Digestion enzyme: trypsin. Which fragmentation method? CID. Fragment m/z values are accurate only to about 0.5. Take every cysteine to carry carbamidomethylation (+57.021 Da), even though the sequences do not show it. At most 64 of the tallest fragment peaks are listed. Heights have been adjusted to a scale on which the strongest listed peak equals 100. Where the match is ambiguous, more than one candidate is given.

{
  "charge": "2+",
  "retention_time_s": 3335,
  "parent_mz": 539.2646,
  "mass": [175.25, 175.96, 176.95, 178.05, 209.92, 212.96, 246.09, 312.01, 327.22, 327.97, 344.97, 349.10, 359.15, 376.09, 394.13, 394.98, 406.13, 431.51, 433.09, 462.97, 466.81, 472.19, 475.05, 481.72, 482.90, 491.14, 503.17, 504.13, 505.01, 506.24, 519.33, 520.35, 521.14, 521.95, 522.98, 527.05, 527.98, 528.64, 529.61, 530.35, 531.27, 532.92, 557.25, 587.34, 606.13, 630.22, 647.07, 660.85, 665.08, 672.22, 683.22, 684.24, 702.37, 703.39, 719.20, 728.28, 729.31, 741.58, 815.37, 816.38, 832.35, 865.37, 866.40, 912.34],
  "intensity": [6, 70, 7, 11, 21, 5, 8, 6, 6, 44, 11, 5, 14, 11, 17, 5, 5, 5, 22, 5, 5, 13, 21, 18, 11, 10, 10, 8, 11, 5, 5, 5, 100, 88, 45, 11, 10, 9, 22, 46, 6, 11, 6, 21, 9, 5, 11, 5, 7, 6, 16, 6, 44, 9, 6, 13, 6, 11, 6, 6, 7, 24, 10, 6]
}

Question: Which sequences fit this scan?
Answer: DPYDDLLAR
Confidence in the match: 0.99
Close rivals: none

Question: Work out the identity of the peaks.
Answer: 212.96 -> b2 | 246.09 -> y2 | 359.15 -> y3 | 376.09 -> b3 | 433.09 -> y7^2+ | 472.19 -> y4 | 481.72 -> y8^2+ | 491.14 -> b4 | 530.35 -> p-H2O^2+ | 587.34 -> y5 | 606.13 -> b5 | 702.37 -> y6 | 703.39 -> y6 M+1 | 719.20 -> b6 | 832.35 -> b7 | 865.37 -> y7 | 866.40 -> y7 M+1

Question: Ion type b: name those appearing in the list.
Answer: b2, b3, b4, b5, b6 and b7.

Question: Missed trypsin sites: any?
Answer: Zero missed sites.

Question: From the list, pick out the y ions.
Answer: y2, y3, y4, y5, y6, y7 and y8.